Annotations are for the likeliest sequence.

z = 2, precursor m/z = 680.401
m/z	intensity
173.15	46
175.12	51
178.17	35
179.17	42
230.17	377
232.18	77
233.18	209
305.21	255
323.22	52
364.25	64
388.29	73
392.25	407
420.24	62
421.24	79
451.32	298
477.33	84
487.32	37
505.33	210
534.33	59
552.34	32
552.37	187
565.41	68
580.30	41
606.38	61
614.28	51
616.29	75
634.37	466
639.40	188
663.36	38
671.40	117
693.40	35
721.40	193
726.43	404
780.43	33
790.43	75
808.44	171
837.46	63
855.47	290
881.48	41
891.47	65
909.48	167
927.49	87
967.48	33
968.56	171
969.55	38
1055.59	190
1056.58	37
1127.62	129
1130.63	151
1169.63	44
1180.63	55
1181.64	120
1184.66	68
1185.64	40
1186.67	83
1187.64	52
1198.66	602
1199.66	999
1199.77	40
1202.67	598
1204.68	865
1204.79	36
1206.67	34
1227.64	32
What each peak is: 451.32 = y1 +K[TMTpro]; 552.37 = y2 +T; 639.40 = y3 +S; 726.43 = y4 +S; 855.47 = y5 +E; 968.56 = y6 +I; 392.25 = b1 +[TMTpro]-S; 505.33 = b2 +I; 634.37 = b3 +E; 721.40 = b4 +S; 808.44 = b5 +S; 909.48 = b6 +T; 837.46 = y5-H2O; 487.32 = b2-H2O; 790.43 = b5-H2O; 891.47 = b6-H2O; 364.25 = a1; 477.33 = a2; 606.38 = a3; 693.40 = a4; 671.40 = parent-H2O^2; 305.21 = intact tag
Candidate sequences:
1. [TMTpro]-SIESSTK[TMTpro] - very strong, 99%
Mods: a TMTpro tag on the N-terminus and a TMTpro tag on K7
Formula: C46[13C]14H104N10[15N]4O20
Cleavages seen: 6 of 6
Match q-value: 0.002
Protein match: Apolipoprotein B-100 (APOB, P04114)
Termini: one end was not made by the enzyme
Order not shown by the fragments: none

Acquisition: The sample analysed here came from Homo sapiens. The proteins underwent trypsin digestion. Instrument: Orbitrap Exploris 480 (fragmentation by HCD).